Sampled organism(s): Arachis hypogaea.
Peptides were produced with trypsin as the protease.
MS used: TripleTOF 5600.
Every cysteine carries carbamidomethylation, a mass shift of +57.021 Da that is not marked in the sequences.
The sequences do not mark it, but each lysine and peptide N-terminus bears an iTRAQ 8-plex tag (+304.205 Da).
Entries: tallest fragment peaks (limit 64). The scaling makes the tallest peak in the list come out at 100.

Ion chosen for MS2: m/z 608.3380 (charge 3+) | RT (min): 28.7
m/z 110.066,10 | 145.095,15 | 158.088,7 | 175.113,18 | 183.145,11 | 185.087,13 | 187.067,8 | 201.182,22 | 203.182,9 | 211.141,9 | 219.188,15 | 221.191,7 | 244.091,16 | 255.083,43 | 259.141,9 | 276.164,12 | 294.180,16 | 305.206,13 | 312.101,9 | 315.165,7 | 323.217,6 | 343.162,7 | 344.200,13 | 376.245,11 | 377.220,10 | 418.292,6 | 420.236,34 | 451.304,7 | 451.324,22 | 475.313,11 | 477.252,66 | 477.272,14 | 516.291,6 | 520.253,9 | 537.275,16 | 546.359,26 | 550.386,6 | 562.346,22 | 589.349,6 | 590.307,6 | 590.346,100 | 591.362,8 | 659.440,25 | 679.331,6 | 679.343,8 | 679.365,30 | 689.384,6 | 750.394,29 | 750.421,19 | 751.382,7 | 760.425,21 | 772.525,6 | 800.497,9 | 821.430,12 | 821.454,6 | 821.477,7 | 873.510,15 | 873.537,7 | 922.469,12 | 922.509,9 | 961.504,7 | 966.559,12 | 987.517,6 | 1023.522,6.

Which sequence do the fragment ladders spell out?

Since the precursor at m/z 608.3380 has charge 3+, its neutral mass is 1821.992 Da.

y ions: C-terminus first, starting mass water plus a proton (19.018):
y2 276.164: +257.146 = a gap that fits R + T (order open)
y4 537.275: +261.111 = a gap that fits F + N (order open)
y6 679.343: +142.068 = possibly A + A
y7 750.394: +71.051 = A
y8 821.430: +71.036 = A
y9 922.469: +101.039 = T
y10 1023.522: +101.053 = T
Delta mass, final y ion to intact peptide (MH+): 799.48 = an unassigned stretch

From the N-terminus, the b series, with one proton (1.007) as its origin:
b1 420.236: +419.229 = possibly D, after taking off the terminal +304.21
b2 477.252: +57.016 = G
b3 590.346: +113.094 = L/I
b5 800.497: +210.151 = a gap that fits L/I + P (order open)

From these steps alone: (419.229 Da)GL(210.151 Da)TTAA(142.068 Da)(261.111 Da)(257.146 Da). L = Leu or Ile.

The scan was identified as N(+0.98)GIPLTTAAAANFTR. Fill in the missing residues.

Gap 419.229 -> (+304.21)-N(+0.98) (419.232)
Gap 210.151 -> PL (210.137)
Gap 142.068 -> AA (142.074)
Gap 261.111 -> NF (261.111)
Gap 257.146 -> TR (257.149)
Its calculated mass is 1821.989 Da, and the precursor gives 1821.992.

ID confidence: 99%
Labelled peaks: y2 276.164; y4 537.275; y6 679.343; y7 750.394; y8 821.430; y9 922.469; y10 1023.522; b1 420.236; b2 477.252; b3 590.346; b5 800.497; y2-NH3 259.141; y4-NH3 520.253; y5-H2O 590.307; a3 562.346; TAAA internal 315.165